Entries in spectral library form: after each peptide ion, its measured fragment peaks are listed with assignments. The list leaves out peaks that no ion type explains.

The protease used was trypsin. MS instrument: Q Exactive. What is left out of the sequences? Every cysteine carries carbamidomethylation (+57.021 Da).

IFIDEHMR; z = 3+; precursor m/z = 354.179
[102.055, 14] imm. E
[104.052, 12] imm. M
[110.071, 127] imm. H
[112.087, 11] imm. R-NH3
[120.081, 999] imm. F
[158.092, 34] y1-NH3
[175.119, 149] y1
[201.123, 16] ID-CO internal
[222.112, 56] y3++
[229.118, 37] ID internal
[233.164, 390] a2
[249.097, 33] EH-H2O internal
[261.159, 40] b2
[267.107, 42] EH internal
[277.628, 29] y4-H2O++
[286.633, 14] y4++
[289.132, 30] y2-NH3
[306.158, 102] y2
[344.147, 64] y5++
[364.123, 10] DEH-H2O internal
[382.135, 80] DEH internal
[400.690, 57] y6++
[426.192, 32] y3-NH3
[443.217, 165] y3
[554.248, 28] y4-H2O
[572.260, 203] y4
[670.260, 43] y5-NH3
[687.286, 552] y5
[800.370, 79] y6
Confidence: secure, 99%

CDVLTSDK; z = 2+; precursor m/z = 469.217
[101.107, 40] imm. K
[129.102, 559] y1-H2O
[130.086, 433] y1-NH3
[133.043, 607] a1
[147.112, 526] y1
[185.164, 70] VL-CO internal
[187.143, 51] LT-CO internal
[213.160, 62] VL internal
[215.102, 60] DV internal
[215.138, 57] LT internal
[244.128, 58] y2-H2O
[248.069, 169] a2
[258.054, 51] b2-H2O
[262.139, 414] y2
[276.064, 999] b2
[328.183, 35] DVL internal
[331.160, 39] y3-H2O
[347.138, 174] a3
[349.171, 663] y3
[357.123, 60] b3-H2O
[375.133, 526] b3
[429.235, 35] DVLT internal
[432.206, 114] y4-H2O
[450.218, 985] y4
[460.210, 144] prec-H2O++
[545.291, 66] y5-H2O
[563.302, 815] y5
[644.364, 51] y6-H2O
[662.370, 570] y6
[759.380, 42] y7-H2O
[777.395, 335] y7
Confidence: secure, 99%